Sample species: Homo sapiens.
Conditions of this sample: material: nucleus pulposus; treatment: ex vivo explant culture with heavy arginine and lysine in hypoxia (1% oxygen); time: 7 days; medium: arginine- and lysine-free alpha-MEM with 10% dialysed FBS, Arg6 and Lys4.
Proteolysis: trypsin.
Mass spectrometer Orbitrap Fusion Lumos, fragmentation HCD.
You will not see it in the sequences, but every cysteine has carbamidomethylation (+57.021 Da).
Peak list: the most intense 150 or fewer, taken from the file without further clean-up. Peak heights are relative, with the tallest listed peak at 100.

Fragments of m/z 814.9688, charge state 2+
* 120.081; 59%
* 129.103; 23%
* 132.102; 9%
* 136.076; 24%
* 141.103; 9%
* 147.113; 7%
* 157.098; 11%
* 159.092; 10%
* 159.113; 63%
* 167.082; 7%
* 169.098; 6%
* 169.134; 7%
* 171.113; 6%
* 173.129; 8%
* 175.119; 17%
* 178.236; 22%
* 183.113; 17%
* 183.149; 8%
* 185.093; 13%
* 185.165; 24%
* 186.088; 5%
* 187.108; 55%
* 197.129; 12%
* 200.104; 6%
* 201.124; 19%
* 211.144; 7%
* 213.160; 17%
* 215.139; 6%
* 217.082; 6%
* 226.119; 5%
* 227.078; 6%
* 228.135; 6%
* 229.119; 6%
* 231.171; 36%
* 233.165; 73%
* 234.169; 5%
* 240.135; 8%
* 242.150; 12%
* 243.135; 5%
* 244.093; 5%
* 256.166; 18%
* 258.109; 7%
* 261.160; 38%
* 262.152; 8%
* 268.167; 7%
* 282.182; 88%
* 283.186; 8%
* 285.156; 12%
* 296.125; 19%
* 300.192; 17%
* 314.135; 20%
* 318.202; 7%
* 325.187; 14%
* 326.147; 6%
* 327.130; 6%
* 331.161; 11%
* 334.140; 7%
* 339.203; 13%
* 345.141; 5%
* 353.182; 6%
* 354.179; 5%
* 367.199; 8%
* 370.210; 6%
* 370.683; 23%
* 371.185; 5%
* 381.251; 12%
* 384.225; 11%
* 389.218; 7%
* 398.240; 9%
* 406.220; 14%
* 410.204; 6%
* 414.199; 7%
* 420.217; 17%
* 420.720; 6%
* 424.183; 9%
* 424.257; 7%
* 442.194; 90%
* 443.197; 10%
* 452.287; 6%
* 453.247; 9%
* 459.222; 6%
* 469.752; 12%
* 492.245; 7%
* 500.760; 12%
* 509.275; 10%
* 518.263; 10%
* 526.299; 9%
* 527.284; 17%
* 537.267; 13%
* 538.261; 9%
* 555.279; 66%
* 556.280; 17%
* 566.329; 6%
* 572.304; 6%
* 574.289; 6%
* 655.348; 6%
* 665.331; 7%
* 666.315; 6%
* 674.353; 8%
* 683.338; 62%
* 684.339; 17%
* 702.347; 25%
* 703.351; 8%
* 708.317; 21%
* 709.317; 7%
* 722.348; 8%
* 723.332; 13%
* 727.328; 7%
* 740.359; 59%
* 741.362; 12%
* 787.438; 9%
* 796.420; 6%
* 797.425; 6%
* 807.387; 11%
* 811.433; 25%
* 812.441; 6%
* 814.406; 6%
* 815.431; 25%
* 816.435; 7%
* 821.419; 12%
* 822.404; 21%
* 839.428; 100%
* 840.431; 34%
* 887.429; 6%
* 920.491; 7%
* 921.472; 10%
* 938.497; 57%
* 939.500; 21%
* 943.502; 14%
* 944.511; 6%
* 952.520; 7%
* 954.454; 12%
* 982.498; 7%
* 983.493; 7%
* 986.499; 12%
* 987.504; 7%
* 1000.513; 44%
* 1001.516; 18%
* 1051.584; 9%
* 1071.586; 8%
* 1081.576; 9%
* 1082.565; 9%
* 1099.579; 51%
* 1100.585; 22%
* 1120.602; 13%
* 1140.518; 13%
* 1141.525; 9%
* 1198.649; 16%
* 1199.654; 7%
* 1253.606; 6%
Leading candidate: FLPSEQIQGVVISVI (prob. 0.99)
PTMs: none
Elemental formula: C76H125N17O22
Calculated monoisotopic mass: 1627.9185 Da
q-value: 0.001
From protein: Cartilage intermediate layer protein 1 (CILP, O75339)
Protein's organism: Homo sapiens
Cleavage: one end was not made by the enzyme
Annotation: immonium F at 120.081; y1 at 132.102; y2-H2O at 213.160; y2 at 231.171; a2 at 233.165; a2 13C at 234.169; int(GVV) at 256.166; b2 at 261.160; int(QGV) at 285.156; int(PSE-H2O) at 296.125; y3-H2O at 300.192; int(PSE) at 314.135; y3 at 318.202; int(SEQ-H2O) at 327.130; int(SEQ) at 345.141; int(QIQ) at 370.210; int(QGVV) at 384.225; int(IQGV) at 398.240; int(PSEQ) at 442.194; int(PSEQ) 13C at 443.197; int(PSEQI) at 555.279; int(PSEQI) 13C at 556.280; b5 at 574.289; a6 at 674.353; int(PSEQIQ) at 683.338; int(PSEQIQ) 13C at 684.339; b6 at 702.347; b6 13C at 703.351; b7-H2O at 797.425; b9-H2O at 982.498; b9-NH3 at 983.493; b9 at 1000.513; b9 13C at 1001.516; a10 at 1071.586; b10-H2O at 1081.576; b10 at 1099.579; b10 13C at 1100.585; b11 at 1198.649; b11 13C at 1199.654